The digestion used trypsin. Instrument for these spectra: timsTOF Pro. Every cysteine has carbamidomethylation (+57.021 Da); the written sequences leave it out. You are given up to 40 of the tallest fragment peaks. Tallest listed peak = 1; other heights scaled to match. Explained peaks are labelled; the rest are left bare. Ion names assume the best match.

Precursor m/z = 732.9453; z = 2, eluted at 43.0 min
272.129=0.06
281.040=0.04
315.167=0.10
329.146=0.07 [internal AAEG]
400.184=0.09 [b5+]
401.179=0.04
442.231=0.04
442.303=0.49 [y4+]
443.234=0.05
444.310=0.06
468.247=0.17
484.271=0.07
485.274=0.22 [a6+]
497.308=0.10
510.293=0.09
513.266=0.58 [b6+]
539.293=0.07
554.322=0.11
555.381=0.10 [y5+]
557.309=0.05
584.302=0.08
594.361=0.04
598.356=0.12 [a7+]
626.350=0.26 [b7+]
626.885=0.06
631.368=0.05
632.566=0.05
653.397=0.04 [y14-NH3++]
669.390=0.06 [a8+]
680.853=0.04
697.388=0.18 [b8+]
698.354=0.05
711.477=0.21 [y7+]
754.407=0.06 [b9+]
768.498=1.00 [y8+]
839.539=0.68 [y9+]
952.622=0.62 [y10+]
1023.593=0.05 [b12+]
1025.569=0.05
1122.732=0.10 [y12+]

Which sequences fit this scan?
AAAEGLLAGGVLPVVK - 99%

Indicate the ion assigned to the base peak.
m/z 768.498 corresponds to y8+, i.e. the last 8 residues (GGVLPVVK), charge 1+.